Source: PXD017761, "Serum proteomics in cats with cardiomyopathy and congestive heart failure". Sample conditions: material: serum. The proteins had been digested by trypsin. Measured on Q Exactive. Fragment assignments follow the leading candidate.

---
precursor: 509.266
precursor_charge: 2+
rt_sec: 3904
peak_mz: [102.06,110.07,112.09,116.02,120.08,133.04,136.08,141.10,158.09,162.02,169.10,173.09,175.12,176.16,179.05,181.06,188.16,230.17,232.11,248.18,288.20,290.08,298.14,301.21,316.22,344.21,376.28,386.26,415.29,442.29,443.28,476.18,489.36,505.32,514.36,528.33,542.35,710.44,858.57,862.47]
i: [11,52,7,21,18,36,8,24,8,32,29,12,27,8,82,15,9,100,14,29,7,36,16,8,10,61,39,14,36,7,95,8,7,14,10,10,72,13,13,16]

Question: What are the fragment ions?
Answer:
179.05 → y1
476.18 → y4
344.21 → b1
443.28 → b2
542.35 → b3
710.44 → b5
290.08 → y2-H2O
316.22 → a1
415.29 → a2
514.36 → a3
141.10 → PA-CO internal
169.10 → PA internal
298.14 → PAE internal
102.06 → imm. E
133.04 → imm. C(cam)
230.17 → whole tag

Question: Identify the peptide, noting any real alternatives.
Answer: [TMT6plex]-NVVPAEC[Carbamidomethyl]
Conf.: very likely, 95%